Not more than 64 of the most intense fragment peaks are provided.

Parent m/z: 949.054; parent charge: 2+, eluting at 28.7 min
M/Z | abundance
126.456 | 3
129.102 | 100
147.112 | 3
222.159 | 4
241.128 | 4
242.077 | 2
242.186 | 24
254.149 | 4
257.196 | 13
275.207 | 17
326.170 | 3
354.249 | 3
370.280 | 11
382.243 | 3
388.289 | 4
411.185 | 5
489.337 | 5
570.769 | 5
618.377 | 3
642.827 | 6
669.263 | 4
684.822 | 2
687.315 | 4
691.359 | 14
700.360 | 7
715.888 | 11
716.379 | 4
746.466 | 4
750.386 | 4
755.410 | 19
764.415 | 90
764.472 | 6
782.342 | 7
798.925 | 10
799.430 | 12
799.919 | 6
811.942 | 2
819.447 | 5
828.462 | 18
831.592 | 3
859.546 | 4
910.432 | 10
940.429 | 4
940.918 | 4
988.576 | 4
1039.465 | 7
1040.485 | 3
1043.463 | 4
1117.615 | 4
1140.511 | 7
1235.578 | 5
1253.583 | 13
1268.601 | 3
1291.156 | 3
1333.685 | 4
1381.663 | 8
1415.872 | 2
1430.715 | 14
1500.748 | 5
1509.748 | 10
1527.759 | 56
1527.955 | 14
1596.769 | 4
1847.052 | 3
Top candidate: LKKPPTDEELKETIKK (prob. 99%)
Elemental formula: C85H149N21O27
Theoretical neutral mass: 1896.0932 Da
Cleavages seen: 10 of 15
From protein: Protein DEK (DEK, P35659)
Protein's organism: Homo sapiens
Order not fixed by the main ion series: L1-K2, P5-E9
Annotated peaks: y1 at 147.112, y2 at 275.207, y3 at 388.289, y4 at 489.337, y5 at 618.377, y6 at 746.466, y7 at 859.546, y12(2+) at 715.888, y13(2+) at 764.415, y14(2+) at 828.462, b2 at 242.186, b3 at 370.280, b13(2+) at 755.410, b14(2+) at 811.942, y1-18 at 129.102, y2-18 at 257.196, y14-18(2+) at 819.447, internal-KKP at 354.249, internal-PPTD at 411.185

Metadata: The sample derives from Homo sapiens. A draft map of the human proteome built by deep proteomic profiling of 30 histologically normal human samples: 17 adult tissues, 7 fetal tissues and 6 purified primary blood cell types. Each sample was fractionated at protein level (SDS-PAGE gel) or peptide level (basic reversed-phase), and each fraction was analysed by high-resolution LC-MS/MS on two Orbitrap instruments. Experimental condition: clinical group: histologically normal; time: adult; material: CD8+ T cells; extract: basic reversed-phase peptide fractionation; method: basic reversed-phase fractionation, LTQ Orbitrap Elite; fraction: 02. The enzyme used for digestion was trypsin. Peptide fragmentation: HCD.